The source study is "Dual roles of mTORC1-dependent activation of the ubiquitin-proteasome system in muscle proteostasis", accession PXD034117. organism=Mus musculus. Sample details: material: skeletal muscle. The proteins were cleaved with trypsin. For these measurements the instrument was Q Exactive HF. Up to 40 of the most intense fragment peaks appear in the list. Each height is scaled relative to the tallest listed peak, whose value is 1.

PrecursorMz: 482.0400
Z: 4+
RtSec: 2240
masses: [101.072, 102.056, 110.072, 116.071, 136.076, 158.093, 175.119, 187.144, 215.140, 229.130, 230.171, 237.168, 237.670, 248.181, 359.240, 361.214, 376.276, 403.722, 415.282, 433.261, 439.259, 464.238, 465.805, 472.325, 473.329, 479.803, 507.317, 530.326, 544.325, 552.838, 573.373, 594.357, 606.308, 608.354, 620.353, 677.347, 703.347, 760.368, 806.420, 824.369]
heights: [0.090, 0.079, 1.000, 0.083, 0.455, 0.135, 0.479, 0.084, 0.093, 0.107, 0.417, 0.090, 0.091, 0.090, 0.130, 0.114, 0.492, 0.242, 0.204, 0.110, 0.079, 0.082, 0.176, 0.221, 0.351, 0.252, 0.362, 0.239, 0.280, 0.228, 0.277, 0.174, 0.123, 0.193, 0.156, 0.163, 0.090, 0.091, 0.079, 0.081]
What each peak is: 101.07 = imm. Q; 102.06 = imm. E; 110.07 = imm. H; 158.09 = y1-NH3+; 175.12 = y1+; 229.13 = y2-NH3+; 230.17 = tag ion; 359.24 = y3+; 415.28 = b3++; 472.33 = y4+; 479.80 = b4++; 544.33 = b5++; 573.37 = y5+; 608.35 = b6++
Best match: (tmt)-K(tmt)LEEEQHTLLAR - 99%
Modifications: a TMT 6/10/11-plex tag on the N-terminus and a TMT 6/10/11-plex tag on K1
Matched intensity: 47%
Bond coverage: 8 of 11
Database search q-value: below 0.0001
Protein: Inhibitor of nuclear factor kappa-B kinase-interacting protein (Ikbip, Q9DBZ1)
Location: 237-248
Protein's organism: Mus musculus
Precursor neutral mass: 1924.131 Da
Order not shown by the fragments: K1-E3, L10-A11